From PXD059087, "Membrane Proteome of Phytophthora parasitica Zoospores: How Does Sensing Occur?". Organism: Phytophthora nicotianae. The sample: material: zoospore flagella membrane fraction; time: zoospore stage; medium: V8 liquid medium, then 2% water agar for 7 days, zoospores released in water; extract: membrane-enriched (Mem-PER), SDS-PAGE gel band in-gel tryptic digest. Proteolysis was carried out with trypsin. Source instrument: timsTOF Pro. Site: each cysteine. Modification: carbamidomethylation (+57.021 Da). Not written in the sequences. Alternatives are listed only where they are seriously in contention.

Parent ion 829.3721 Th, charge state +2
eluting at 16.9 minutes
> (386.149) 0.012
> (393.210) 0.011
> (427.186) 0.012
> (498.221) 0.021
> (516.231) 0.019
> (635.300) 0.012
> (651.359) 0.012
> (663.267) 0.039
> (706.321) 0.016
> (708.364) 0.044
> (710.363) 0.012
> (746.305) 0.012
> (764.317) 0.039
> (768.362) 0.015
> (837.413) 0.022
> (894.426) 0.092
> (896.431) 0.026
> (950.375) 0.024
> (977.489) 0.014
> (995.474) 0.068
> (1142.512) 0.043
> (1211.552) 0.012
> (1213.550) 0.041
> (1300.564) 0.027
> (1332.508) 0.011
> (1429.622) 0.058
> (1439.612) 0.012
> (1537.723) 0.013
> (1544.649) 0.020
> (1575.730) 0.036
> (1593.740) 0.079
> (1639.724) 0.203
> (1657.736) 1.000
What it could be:
1) LDESAM[Oxidation]TGESDLM[Oxidation]VK - secure, 99%
Elemental formula: C66H112N16O29S2
Calculated mass: 1656.7223 Da
Mass error: +4.5 ppm
Explained intensity: 76%
Measured neutral mass: 1656.730 Da
Annotated peaks:
- b(4)-H2O, 427.186
- b(5)-H2O, 498.221
- b(5), 516.231
- b(6), 663.267
- y(6), 708.364
- b(7)-H2O, 746.305
- b(7), 764.317
- y(7), 837.413
- y(8), 894.426
- b(9), 950.375
- y(9), 995.474
- y(10), 1142.512
- y(11), 1213.550
- y(12), 1300.564
- y(13), 1429.622
- y(14), 1544.649
- parent, 1657.736